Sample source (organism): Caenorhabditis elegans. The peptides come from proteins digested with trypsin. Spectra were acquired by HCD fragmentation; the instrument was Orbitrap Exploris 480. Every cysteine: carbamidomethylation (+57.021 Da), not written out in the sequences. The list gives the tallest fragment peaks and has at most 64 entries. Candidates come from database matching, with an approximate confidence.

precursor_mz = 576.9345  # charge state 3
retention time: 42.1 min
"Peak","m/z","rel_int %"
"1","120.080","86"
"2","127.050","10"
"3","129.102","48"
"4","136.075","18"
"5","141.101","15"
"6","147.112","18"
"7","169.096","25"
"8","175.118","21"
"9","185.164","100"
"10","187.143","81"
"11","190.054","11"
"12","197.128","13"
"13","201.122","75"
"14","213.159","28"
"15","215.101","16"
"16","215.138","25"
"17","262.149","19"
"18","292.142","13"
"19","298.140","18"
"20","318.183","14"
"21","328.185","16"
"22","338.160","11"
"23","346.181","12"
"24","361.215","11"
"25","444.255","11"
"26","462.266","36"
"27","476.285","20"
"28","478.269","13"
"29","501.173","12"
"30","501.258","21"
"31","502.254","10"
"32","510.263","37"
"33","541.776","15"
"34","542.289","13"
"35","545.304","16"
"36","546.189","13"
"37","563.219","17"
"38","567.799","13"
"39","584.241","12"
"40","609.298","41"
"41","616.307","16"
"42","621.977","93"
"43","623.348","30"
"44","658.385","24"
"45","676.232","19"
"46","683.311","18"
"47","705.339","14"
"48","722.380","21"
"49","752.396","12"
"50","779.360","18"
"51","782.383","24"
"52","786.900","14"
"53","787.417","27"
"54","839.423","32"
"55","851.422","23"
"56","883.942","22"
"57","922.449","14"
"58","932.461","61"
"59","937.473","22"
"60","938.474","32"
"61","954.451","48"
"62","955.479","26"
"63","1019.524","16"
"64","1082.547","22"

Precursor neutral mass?
1727.782 Da = 3 × (m/z − 1.00728).

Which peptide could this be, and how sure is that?
GNNNYFPAELM[Oxidation]TVSR
Estimated probability: 90%
Also possible: none in contention

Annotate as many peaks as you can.
ion	m/z
y1 +R	175.118
y2 +S	262.149
y3 +V	361.215
y4 +T	462.266
y5 +M[Oxidation]	609.298
y6 +L	722.380
y7 +E	851.422
y8 +A	922.449
y9 +P	1019.524
y9^2	510.263
y13^2	779.360
b5	563.219
y4-H2O	444.255
y5-CH4SO	545.304
y6-CH4SO	658.385
y9-H2O^2	501.258
b5-NH3	546.189
int PAE	298.140
imm. F	120.080
imm. Y	136.075

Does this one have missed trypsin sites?
None.

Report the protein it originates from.
Argonaute protein wago-1 (wago-1, Q21770), residues 418 to 432.

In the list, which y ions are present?
y1, y2, y3, y4, y5, y6, y7, y8, y9 and y13.